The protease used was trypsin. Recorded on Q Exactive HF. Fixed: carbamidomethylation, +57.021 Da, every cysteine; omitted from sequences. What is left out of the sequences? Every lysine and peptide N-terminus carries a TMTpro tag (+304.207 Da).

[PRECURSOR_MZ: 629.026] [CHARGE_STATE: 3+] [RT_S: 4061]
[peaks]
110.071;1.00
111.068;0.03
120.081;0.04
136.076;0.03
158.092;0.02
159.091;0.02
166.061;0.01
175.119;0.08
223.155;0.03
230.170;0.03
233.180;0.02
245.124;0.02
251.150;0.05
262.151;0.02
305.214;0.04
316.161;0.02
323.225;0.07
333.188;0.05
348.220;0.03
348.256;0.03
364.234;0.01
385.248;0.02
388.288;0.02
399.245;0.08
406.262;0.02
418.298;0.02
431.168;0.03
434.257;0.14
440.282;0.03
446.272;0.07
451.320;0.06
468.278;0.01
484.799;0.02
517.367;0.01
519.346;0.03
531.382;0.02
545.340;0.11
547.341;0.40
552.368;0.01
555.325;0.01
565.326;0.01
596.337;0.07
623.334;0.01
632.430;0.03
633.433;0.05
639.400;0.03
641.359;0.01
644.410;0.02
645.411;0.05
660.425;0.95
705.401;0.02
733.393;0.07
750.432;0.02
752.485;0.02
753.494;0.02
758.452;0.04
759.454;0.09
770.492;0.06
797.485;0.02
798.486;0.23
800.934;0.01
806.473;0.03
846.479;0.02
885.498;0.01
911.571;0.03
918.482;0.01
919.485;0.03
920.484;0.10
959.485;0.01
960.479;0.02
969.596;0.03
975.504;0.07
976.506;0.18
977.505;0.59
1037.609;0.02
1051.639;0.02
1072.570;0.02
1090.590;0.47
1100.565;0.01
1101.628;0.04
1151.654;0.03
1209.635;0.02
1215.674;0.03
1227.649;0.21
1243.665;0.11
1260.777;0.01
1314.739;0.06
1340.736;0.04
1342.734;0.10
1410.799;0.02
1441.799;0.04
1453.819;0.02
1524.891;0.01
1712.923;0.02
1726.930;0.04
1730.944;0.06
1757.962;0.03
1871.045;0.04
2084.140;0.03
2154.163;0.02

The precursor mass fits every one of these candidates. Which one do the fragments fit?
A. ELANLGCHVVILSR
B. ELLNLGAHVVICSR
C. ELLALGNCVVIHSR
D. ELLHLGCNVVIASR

The answer is D.

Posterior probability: 0.99
Fragment assignments: {"110.071": "Imm-H", "158.092": "y1-NH3", "175.119": "y1", "223.155": "internal-LH-CO", "245.124": "y2-NH3", "251.150": "internal-LH", "262.151": "y2", "305.214": "tag ion", "316.161": "y3-NH3", "333.188": "y3", "364.234": "internal-LLH", "399.245": "b4++", "406.262": "a1", "431.168": "internal-GCNV", "434.257": "b1", "446.272": "y4", "519.346": "a2", "545.340": "y5", "547.341": "b2", "632.430": "a3", "644.410": "y6", "660.425": "b3", "758.452": "y7", "797.485": "b4", "918.482": "y8", "975.504": "y9", "1340.736": "b9"}